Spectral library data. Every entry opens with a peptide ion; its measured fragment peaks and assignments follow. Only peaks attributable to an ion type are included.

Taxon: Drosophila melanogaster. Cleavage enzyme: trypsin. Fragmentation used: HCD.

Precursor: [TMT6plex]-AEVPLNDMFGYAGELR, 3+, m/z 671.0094
120.081 57 imm(F)
136.076 41 imm(Y)
158.093 8 y1-NH3
175.119 24 y1
183.149 14 int. PL-CO
187.072 6 int. GE
193.098 5 int. GY-CO
197.129 5 int. VP
202.083 5 int. ND-CO
211.145 8 int. PL
215.139 6 int. EL-CO
221.093 5 int. GY
230.077 8 int. ND
230.170 48 tag ion
243.135 5 int. EL
258.109 5 int. AGE
271.177 7 y2-NH3
288.204 17 y2
301.207 10 b1
325.188 7 int. PLN
402.256 7 a2
430.251 69 b2
440.215 18 int. PLND
474.269 9 y4
501.324 21 a3
529.320 100 b3
545.304 11 y5
626.374 7 b4
708.368 7 y6
711.462 4 a5
739.457 16 b5
765.390 35 y7
912.459 21 y8
968.528 20 b7
1043.500 5 y9
Est. probability: 0.99